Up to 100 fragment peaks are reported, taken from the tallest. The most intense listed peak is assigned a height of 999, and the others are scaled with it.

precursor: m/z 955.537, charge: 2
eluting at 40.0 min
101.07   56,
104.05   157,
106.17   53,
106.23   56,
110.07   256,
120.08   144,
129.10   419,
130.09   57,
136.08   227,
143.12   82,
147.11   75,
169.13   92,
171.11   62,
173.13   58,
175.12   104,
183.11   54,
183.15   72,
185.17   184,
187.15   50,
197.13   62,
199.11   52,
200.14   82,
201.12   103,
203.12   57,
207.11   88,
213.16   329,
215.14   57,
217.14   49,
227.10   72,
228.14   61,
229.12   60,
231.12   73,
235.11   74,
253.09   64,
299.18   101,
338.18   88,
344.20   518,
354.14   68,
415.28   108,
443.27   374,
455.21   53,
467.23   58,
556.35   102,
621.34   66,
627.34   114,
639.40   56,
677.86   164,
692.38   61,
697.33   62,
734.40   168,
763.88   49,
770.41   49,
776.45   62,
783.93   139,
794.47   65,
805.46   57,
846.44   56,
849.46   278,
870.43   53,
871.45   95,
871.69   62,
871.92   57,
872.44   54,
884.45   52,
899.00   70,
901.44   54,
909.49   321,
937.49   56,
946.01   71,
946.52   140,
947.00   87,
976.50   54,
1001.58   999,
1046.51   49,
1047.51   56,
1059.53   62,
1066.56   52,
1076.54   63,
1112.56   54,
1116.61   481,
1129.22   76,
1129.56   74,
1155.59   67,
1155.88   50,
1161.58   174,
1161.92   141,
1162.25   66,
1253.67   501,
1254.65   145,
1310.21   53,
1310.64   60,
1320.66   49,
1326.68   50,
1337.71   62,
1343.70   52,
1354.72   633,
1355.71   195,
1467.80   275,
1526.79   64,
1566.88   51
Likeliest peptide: IVMVITHDPVLALMTTR
Probability: 0.99
Cleavages seen: 12 of 16
Order not fixed by the main ion series: P9-V10, L13-T16
Matched peaks:
| m/z | ion |
|---|---|
| 104.05 | imm. M |
| 110.07 | imm. H |
| 169.13 | int PV-CO |
| 175.12 | y1+ |
| 185.17 | a2+ |
| 187.15 | int IT-CO |
| 197.13 | int PV |
| 203.12 | int VM-CO |
| 213.16 | b2+ |
| 215.14 | int IT |
| 231.12 | int VM |
| 253.09 | int HD |
| 344.20 | b3+ |
| 354.14 | int THD |
| 415.28 | a4+ |
| 443.27 | b4+ |
| 467.23 | int ITHD |
| 556.35 | b5+ |
| 621.34 | y5+ |
| 627.34 | y11++ |
| 639.40 | b6-H2O+ |
| 677.86 | y12++ |
| 692.38 | y6+ |
| 734.40 | y13++ |
| 776.45 | b7-H2O+ |
| 783.93 | y14++ |
| 794.47 | b7+ |
| 805.46 | y7+ |
| 849.46 | y15++ |
| 899.00 | y16++ |
| 909.49 | b8+ |
| 946.52 | prec-H2O++ |
| 1001.58 | y9+ |
| 1116.61 | y10+ |
| 1253.67 | y11+ |
| 1337.71 | y12-NH3+ |
| 1354.72 | y12+ |
| 1467.80 | y13+ |
| 1566.88 | y14+ |

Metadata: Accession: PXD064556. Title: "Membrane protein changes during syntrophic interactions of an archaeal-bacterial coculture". The study covers Nitratidesulfovibrio vulgaris str. Hildenborough and Methanococcus maripaludis S2. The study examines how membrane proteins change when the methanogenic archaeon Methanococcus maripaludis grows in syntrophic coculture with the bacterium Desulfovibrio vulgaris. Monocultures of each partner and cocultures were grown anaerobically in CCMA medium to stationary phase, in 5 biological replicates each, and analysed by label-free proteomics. Sample details: treatment: monoculture; material: whole cells; medium: CCMA medium, anaerobic, 37 °C; time: stationary phase. Protease used: trypsin. The spectra come from Orbitrap Exploris 480, and fragmentation was by HCD.